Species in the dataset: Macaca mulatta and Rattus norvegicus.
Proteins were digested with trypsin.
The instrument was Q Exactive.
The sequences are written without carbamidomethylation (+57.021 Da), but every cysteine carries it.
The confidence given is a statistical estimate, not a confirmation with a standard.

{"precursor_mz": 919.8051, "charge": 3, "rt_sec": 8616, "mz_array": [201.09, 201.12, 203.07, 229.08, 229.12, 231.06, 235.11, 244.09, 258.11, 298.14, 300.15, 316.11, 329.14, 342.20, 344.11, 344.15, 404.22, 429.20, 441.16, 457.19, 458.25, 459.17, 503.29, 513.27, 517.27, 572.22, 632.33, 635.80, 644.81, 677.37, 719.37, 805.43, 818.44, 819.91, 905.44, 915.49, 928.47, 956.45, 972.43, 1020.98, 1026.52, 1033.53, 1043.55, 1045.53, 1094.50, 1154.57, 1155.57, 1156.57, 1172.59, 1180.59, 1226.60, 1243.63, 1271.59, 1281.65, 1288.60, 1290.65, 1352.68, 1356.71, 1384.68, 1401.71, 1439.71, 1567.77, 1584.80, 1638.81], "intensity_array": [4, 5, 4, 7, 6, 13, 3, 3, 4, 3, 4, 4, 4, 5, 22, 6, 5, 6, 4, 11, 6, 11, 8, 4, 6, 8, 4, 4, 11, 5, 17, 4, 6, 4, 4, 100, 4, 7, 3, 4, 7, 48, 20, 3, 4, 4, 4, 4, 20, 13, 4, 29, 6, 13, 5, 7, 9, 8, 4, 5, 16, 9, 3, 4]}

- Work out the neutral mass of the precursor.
  M = (m/z − 1.00728) × 3 = 2756.393 Da.

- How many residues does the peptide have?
  24 residues long.

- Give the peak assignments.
  404.22 -> y3 +QTR; 503.29 -> y4 +V; 632.33 -> y5 +E; 719.37 -> y6 +S; 818.44 -> y7 +V; 915.49 -> y8 +P; 458.25 -> y8^2; 1043.55 -> y9 +Q; 1172.59 -> y10 +E; 1243.63 -> y11 +A; 1356.71 -> y12 +I; 1584.80 -> y14 +DL; 1288.60 -> b11; 644.81 -> b11^2; 1401.71 -> b12 +L; 1026.52 -> y9-NH3; 513.27 -> y9-H2O^2; 1154.57 -> y10-H2O; 1226.60 -> y11-NH3; 1567.77 -> y14-NH3; 972.43 -> b8-NH3; 1155.57 -> b10-H2O; 1156.57 -> b10-NH3; 1271.59 -> b11-NH3; 635.80 -> b11-H2O^2; 1384.68 -> b12-NH3; 201.09 -> int AE; 201.12 -> int EV-CO; 229.12 -> int EV; 244.09 -> int NE; 258.11 -> int EQ; 300.15 -> int AID; 329.14 -> int AEQ; 342.20 -> int IDL

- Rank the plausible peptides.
  QKEVNENFAIDLIAEQPVSEVQTR
Posterior probability: 99%

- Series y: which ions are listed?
  y3, y4, y5, y6, y7, y8, y9, y10, y11, y12 and y14.

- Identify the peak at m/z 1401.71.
  The annotation at m/z 1401.71 is b12, which stands for the first 12 residues (QKEVNENFAIDL), charge 1+.